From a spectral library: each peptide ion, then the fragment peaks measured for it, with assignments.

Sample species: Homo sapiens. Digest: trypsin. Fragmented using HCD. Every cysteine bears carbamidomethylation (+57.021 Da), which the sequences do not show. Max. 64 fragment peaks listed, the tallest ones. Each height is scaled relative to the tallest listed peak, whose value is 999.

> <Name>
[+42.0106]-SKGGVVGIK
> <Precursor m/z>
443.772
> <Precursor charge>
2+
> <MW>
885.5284
102.0554	12 [a1]
126.0914	20
129.1023	284 [y1-H2O]
130.0863	55 [y1-NH3]
147.1130	156 [y1]
150.1019	16
171.1130	257 [int GI]
194.1302	15
199.1080	20
207.1139	11
212.1398	64
214.1182	15 [int GGV]
222.1240	42
223.1085	16
225.1239	17
240.1347	131 [b2-H2O]
241.1190	41 [b2-NH3]
244.0912	10
258.1450	70 [b2]
260.1977	24 [y2]
313.1882	15 [int GGVV]
315.1648	14 [b3]
317.2188	100 [y3]
342.2122	12 [int KGGV]
369.7309	19
370.2083	47
370.7364	25 [y8-NH3^2+]
379.2498	75 [y8^2+]
384.2257	14
400.2552	83
416.2867	47 [y4]
417.2487	17
419.7568	14
425.7614	26
426.2558	23
428.7672	14
434.7672	279 [p-H2O^2+]
453.2451	11 [b5-H2O]
455.2990	30
471.2562	27 [b5]
483.2917	26
515.3549	14 [y5]
570.3319	16
572.3753	49 [y6]
591.3290	14
609.3363	37 [b7-H2O]
611.3806	10
627.3467	54 [b7]
629.3983	999 [y7]
704.3661	10
722.4156	21 [b8-H2O]
740.4382	14
757.4954	11 [y8]
817.4474	14
Certainty: near certain

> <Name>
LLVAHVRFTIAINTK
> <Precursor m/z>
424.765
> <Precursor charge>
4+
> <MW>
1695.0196
110.0722	357 [imm. H]
120.0811	112 [imm. F]
129.1031	523 [y1-H2O]
130.0871	322 [y1-NH3]
132.1019	119
134.9942	221
143.1187	205 [int VA-CO]
147.1137	386 [y1]
150.1133	494
157.1337	168 [int IA-CO]
159.1171	127
171.1135	62 [int VA]
175.1196	70
185.1298	58 [int IA]
185.1660	872 [int LV-CO]
188.1040	68 [int NT-CO]
192.0775	71
199.1819	999 [a2]
209.1049	267 [int AH]
212.1401	63
213.1609	285 [int LV]
216.0983	161 [int NT]
227.1768	384 [b2]
228.1357	59 [int IN]
230.1507	216 [y2-H2O]
248.1618	570 [y2]
251.1517	52
294.2090	53
299.1711	66 [int AIN]
308.1733	257 [int VAH]
324.2180	127
327.1661	117
344.1965	205 [y3-H2O]
345.1790	355 [y3-NH3]
362.2061	550 [y3]
397.2132	129
406.3358	126
407.3302	68
448.7621	67
475.2901	360 [y4]
505.3049	52
528.3121	65
546.3286	615 [y5]
581.8506	181 [y10^2+]
650.3763	53
685.9026	227 [y12^2+]
688.4143	61
694.3761	133
712.3885	121
767.4380	55
783.4570	56
793.4510	116
797.4734	139
801.4893	66
825.4750	282
896.5198	276
897.5114	158
915.5514	53
938.5586	121
981.5992	129
995.5749	106
1009.5895	189
1108.6504	110
1123.6420	58
Certainty: near certain

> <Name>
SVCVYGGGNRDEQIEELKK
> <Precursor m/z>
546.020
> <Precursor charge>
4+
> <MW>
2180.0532
114.0910	40
129.1020	423 [y1-H2O]
130.0859	52 [y1-NH3]
133.0429	209 [imm. C(cam)]
136.0755	384 [imm. Y]
141.1021	72
147.1126	85 [y1]
159.1126	999 [a2]
161.0375	25
169.0970	82 [b2-H2O]
175.1186	35
187.0899	51
187.1076	164 [b2]
215.0846	100
215.1388	25 [int IE-CO]
221.0914	41 [int YG]
232.1110	916 [int VC-CO]
235.1438	77
242.1858	72 [int LK]
243.1336	26 [int IE]
244.1653	25
256.1287	71
257.1967	31 [y2-H2O]
259.0922	38 [int EE]
260.1058	242 [int VC]
275.2073	149 [y2]
347.1377	110 [b3]
355.1968	47
388.2913	76 [y3]
409.2290	35
423.1686	35 [int CVY]
489.2045	30
499.3217	26 [y4-H2O]
517.3337	60 [y4]
557.2394	25
593.3499	52
628.3622	35 [y5-H2O]
646.3757	90 [y5]
674.7845	25
686.2781	26
692.4140	36
729.8735	30 [y12^2+]
757.3179	27
758.3898	53 [y13^2+]
758.8889	59 [y13^2+ 13C]
759.4520	35
778.3903	44 [y14-NH3^2+]
786.9008	306 [y14^2+]
814.3405	65
849.3502	36
859.9258	57 [y15-NH3^2+]
860.4157	30
866.3635	28
868.4318	298 [y15^2+]
977.4046	51
1056.4558	28
1090.4718	27
1185.5077	74
1219.5111	44
1298.5687	63
1299.5958	40
1348.5734	80
1461.6588	52
1462.6243	28
Certainty: near certain

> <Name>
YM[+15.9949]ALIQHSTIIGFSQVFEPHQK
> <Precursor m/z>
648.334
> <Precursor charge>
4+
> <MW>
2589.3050
110.0721	131 [imm. H]
120.0814	856 [imm. F]
129.1031	104 [y1-H2O]
136.0763	526 [imm. Y]
147.1134	50 [y1]
199.1813	251 [int LI-CO]
216.0986	162 [int SQ]
219.1137	147
227.1766	85 [int LI]
229.1555	137
230.0821	559
235.1189	105 [int PH]
258.1455	146 [y2-NH3]
275.1721	133 [y2]
277.1194	50 [int FE]
310.6627	53 [y5-H2O^2+]
311.1066	172 [b2]
363.1763	92 [int PHQ]
382.1442	136 [b3]
383.2521	135
393.2024	50 [y6^2+]
412.2311	103 [y3]
509.2852	999 [y4]
522.2547	111 [b9-H2O^2+]
531.2610	47 [b9^2+]
573.8045	150
579.2997	50
587.7996	164 [b10^2+]
588.3160	94
588.5793	112
607.3085	47
616.3149	50
618.0143	80
620.3206	120 [y5-H2O]
638.3286	136 [y5]
650.3655	87
672.8601	158 [b12^2+]
704.7263	107
738.3703	46
741.4075	121
746.3947	89 [b13^2+]
747.4149	98
765.4967	100
778.4240	95
781.4043	93
784.0963	224
784.4257	578
785.3968	958 [y6]
790.1054	171
842.4754	48
884.4691	420 [y7]
975.6376	117
977.5789	96
983.0544	90
1012.5243	91 [y8]
1034.5991	95
1056.5878	116
1066.5109	52
1099.5571	108 [y9]
1174.5911	106 [b10]
1175.6005	142 [b10 13C]
1287.6805	81 [b11]
1288.6652	87
1345.7126	47
Certainty: near certain

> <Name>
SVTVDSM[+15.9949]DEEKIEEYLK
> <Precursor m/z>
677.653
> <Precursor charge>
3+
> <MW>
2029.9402
114.0915	23
129.1024	50 [y1-H2O]
130.0864	19 [y1-NH3]
136.0758	26 [imm. Y]
147.1128	45 [y1]
159.0914	20
159.1128	410 [a2]
173.1284	142 [int VT-CO]
175.1190	13
187.1076	138 [b2]
201.1235	53 [int VT]
234.1233	19
243.1334	13 [int IE]
260.1963	34 [y2]
270.1444	52 [b3-H2O]
284.0094	34
288.1551	40 [b3]
313.0245	81
316.1498	18 [int TVD]
341.2176	17
350.9821	999
357.2132	15
369.2138	16 [b4-H2O]
423.2598	26 [y3]
448.1985	18
552.3026	20 [y4]
659.3683	16
671.6512	14 [p-H2O^3+]
671.9854	23 [p-H2O^3+ 13C]
681.3442	32 [y5]
733.3516	26 [y12-CH4SO^2+]
765.3567	82 [y12^2+]
790.8714	62 [y13-CH4SO^2+]
794.4250	31 [y6]
808.4120	38
813.8704	18 [y13-H2O^2+]
814.3591	15 [y13-NH3^2+]
822.8683	168 [y13^2+]
840.4051	21 [y14-CH4SO^2+]
872.4038	64 [y14^2+]
887.4836	37
890.9264	63 [y15-CH4SO^2+]
907.4899	21
922.5413	13
922.9264	165 [y15^2+]
1059.5398	19
1093.5779	13
1094.5569	13
1180.6057	15 [y9]
1295.6405	19 [y10]
Certainty: near certain